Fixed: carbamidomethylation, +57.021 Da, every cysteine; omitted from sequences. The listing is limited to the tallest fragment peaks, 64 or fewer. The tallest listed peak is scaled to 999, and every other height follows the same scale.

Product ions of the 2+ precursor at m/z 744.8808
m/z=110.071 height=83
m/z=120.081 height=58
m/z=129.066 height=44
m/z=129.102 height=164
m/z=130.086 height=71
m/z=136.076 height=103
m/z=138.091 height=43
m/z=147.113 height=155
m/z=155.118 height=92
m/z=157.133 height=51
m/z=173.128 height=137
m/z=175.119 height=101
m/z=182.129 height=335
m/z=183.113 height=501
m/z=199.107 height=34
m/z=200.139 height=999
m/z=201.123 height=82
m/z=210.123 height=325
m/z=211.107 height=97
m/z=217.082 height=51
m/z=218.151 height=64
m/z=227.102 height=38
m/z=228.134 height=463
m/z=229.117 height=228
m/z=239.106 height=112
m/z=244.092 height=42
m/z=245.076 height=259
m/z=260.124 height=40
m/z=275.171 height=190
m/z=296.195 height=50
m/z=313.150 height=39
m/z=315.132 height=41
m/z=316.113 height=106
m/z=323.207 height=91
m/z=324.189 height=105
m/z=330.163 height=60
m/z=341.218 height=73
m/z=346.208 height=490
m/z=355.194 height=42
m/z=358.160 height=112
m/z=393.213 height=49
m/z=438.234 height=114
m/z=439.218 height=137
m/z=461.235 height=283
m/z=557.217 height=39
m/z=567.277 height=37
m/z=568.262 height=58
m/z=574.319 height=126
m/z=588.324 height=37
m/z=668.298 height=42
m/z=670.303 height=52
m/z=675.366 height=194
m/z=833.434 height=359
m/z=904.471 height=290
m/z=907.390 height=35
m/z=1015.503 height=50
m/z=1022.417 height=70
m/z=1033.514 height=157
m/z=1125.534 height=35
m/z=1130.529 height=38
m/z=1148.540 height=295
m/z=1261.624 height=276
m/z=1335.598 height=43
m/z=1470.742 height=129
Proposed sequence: QVIDEASATIDAGAK
How sure: 99%
PTMs: none | Monoisotopic mass: 1487.7468 Da | Matched intensity: 75% | Organism: Spodoptera frugiperda | Residues whose order the peaks leave open: Q1-V2, S7-A8
Peak labels: 147.113 = y1, 218.151 = y2, 275.171 = y3, 346.208 = y4, 461.235 = y5, 574.319 = y6, 675.366 = y7, 833.434 = y9, 904.471 = y10, 1033.514 = y11, 1148.540 = y12, 1261.624 = y13, 228.134 = b2, 341.218 = b3, 129.102 = y1-H2O, 130.086 = y1-NH3, 201.123 = y2-NH3, 1015.503 = y11-H2O, 1130.529 = y12-H2O, 210.123 = b2-H2O, 211.107 = b2-NH3, 323.207 = b3-H2O, 324.189 = b3-NH3, 438.234 = b4-H2O, 439.218 = b4-NH3, 567.277 = b5-H2O, 568.262 = b5-NH3, 1125.534 = b11-H2O, 200.139 = a2, 129.066 = int. AG, 217.082 = int. DE-CO, 229.117 = int. ID, 244.092 = int. DAG, 245.076 = int. DE, 260.124 = int. SAT, 315.132 = int. DAGA, 316.113 = int. DEA, 330.163 = int. TID, 358.160 = int. IDE

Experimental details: Species in the dataset: Spodoptera frugiperda and Trichoplusia ni. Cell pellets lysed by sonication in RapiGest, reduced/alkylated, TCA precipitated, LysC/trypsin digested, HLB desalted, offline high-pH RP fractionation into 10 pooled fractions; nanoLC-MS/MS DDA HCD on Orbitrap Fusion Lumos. Proteins were digested with trypsin. Fragments with a clear isotope pattern were recalculated as singly charged ions.